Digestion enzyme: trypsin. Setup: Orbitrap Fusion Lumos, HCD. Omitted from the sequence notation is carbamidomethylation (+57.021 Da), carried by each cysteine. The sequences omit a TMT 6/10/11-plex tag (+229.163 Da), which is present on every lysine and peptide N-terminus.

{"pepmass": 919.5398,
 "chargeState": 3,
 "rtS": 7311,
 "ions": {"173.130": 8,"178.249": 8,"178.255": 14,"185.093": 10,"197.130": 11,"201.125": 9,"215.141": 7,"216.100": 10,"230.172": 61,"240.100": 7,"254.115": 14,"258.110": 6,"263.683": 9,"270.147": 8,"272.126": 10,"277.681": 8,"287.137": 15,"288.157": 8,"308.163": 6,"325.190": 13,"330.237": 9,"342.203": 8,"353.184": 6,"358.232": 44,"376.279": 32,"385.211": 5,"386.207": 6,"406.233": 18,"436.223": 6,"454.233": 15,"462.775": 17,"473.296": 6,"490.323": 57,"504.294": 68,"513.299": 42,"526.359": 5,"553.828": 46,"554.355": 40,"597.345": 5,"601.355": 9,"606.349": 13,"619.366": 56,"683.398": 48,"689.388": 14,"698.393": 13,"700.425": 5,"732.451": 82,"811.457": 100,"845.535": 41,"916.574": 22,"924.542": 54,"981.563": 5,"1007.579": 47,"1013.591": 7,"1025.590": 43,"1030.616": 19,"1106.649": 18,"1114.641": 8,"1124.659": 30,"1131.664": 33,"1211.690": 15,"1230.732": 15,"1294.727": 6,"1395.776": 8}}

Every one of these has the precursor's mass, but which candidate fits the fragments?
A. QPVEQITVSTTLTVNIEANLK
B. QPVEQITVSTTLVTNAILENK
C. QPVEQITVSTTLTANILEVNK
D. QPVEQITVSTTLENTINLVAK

Candidate B.

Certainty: 0.99
Peak identities: 173.130 internal TV-CO; 197.130 internal PV; 201.125 internal TV; 215.141 internal IT; 216.100 internal TN; 230.172 tag ion; 240.100 internal EQ-H2O; 258.110 internal EQ; 270.147 internal TVS-H2O; 287.137 internal TNA; 288.157 internal TVS; 330.237 a1; 358.232 b1; 376.279 y1; 386.207 internal VTNA; 454.233 internal PVEQ; 473.296 y2-NH3; 490.323 y2; 526.359 a3; 554.355 b3; 601.355 y3-H2O; 619.366 y3; 683.398 b4; 732.451 y4; 811.457 b5; 845.535 y5; 916.574 y6; 924.542 b6; 1007.579 b7-H2O; 1013.591 y7-NH3; 1025.590 b7; 1030.616 y7; 1106.649 b8-H2O; 1114.641 y8-NH3; 1124.659 b8; 1131.664 y8; 1211.690 b9; 1230.732 y9; 1294.727 b10-H2O; 1395.776 b11-H2O